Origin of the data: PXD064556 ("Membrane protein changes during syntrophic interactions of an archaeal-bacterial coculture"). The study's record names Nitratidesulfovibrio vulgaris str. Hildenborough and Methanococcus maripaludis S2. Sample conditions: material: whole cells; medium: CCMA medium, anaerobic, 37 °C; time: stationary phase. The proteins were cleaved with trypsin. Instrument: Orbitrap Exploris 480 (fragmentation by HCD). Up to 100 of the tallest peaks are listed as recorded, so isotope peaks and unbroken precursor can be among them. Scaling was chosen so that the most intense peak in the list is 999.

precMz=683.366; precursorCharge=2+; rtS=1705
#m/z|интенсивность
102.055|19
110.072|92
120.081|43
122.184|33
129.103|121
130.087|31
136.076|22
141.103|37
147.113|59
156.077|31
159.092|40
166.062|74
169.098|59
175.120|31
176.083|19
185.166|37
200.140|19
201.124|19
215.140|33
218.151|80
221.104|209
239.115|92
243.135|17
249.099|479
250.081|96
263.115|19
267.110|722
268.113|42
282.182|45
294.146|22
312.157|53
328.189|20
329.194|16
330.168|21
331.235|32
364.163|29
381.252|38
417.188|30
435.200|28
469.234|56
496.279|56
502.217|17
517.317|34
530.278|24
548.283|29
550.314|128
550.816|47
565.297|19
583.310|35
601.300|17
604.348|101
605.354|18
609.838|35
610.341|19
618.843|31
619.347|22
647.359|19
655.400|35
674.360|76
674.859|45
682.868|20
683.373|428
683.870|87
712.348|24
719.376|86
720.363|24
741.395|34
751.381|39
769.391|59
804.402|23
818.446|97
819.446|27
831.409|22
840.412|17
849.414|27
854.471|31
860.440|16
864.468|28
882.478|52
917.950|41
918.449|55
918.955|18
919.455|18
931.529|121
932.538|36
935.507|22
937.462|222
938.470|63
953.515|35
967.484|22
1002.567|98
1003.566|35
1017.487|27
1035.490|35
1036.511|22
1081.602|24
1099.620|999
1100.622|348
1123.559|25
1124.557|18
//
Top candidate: EHPALVDSWLAK
How sure: 99%
PTMs: none; Elemental formula: C63H96N16O18; Calculated monoisotopic mass: 1364.7089 Da; Matched intensity: 67%; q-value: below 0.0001; Source protein: Glycine/betaine/L-proline ABC transporter, periplasmic-binding protein (DVU_2297, Q729Q3); Protein positions: 274-285; Protein's organism: Nitratidesulfovibrio vulgaris; Order taken from the database: none
Peak identities:
- a1, 102.06
- immonium H, 110.07
- y1-H2O, 129.10
- y1-NH3, 130.09
- int(PA-CO), 141.10
- y1, 147.11
- immonium W, 159.09
- int(PA), 169.10
- y2-H2O, 200.14
- y2-NH3, 201.12
- y2, 218.15
- a2, 239.12
- b2-H2O, 249.10
- b2, 267.11
- b2 M+1, 268.11
- int(PAL), 282.18
- int(LVD), 328.19
- y3, 331.24
- b3, 364.16
- int(PALV), 381.25
- b4-H2O, 417.19
- b4, 435.20
- int(PALVD), 496.28
- y4, 517.32
- b5-H2O, 530.28
- b5, 548.28
- y10^2, 550.31
- y10^2 M+1, 550.82
- int(PALVDS), 583.31
- b11-H2O^2, 601.30
- y5, 604.35
- y5 M+1, 605.35
- y11-H2O^2, 609.84
- y11-H2O^2 M+1, 610.34
- y11^2, 618.84
- y11^2 M+1, 619.35
- b6, 647.36
- parent-H2O^2, 674.36
- parent-H2O^2 M+1, 674.86
- y6, 719.38
- y7, 818.45
- y7 M+1, 819.45
- b8-H2O, 831.41
- b8, 849.41
- y8, 931.53
- y8 M+1, 932.54
- y9, 1002.57
- y9 M+1, 1003.57
- b9-H2O, 1017.49
- b9, 1035.49
- y10-H2O, 1081.60
- y10, 1099.62
- y10 M+1, 1100.62